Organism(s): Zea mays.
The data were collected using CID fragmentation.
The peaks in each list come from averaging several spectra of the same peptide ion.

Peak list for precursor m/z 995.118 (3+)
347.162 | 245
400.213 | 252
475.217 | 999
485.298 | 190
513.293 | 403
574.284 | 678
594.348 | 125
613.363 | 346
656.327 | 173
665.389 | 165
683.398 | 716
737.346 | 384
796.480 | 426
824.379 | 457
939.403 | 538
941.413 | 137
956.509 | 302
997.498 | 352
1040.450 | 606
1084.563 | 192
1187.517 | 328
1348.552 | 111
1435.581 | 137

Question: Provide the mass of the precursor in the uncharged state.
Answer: 2982.332 Da, where the mass equals 3 times (m/z − 1.00728).

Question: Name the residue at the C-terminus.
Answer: Arginine (R)

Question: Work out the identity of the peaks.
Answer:
y5 475.217
b8 683.398
y6 574.284
y10 1040.450
y9 939.403
y8 824.379
b9 796.480
b6 513.293
y7 737.346
y11 1187.517
b10 956.509
b5 400.213
y3 347.162
b12 1084.563
a6 485.298
b8-H2O 665.389
b7-H2O 594.348

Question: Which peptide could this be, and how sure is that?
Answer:
- ALSGALVALC[Carbamidomethyl]GASC[Carbamidomethyl]AFSC[Carbamidomethyl]FTDSYVGADGR	0.99

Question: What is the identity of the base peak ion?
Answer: Peak m/z 475.217 -> y5: the last 5 residues (GADGR), charge 1+.